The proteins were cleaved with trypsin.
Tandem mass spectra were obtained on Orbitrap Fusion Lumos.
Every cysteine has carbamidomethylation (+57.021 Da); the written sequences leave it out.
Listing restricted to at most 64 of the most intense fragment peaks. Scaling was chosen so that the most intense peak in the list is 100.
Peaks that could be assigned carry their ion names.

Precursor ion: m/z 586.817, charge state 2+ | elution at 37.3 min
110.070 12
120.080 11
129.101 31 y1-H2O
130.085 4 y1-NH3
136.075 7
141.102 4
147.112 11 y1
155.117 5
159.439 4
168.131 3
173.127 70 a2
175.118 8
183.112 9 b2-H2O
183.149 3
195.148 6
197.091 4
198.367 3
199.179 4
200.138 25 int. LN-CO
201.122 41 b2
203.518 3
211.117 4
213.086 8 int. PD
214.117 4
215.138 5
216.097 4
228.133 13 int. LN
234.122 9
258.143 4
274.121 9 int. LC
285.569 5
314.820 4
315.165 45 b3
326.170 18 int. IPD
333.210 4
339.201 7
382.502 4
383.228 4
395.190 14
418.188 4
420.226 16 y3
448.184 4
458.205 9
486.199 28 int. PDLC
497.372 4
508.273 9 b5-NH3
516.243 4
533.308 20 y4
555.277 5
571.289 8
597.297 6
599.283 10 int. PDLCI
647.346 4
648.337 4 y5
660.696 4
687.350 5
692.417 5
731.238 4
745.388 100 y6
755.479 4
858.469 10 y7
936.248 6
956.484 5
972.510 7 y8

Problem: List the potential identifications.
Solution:
- SLNIPDLCIK | 99%

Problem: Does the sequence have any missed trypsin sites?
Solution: Missed sites: 0.

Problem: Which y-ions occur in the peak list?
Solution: y1, y3, y4, y5, y6, y7 and y8.

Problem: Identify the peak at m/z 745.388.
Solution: m/z 745.388 is y6: the last 6 residues (PDLCIK), charge 1+.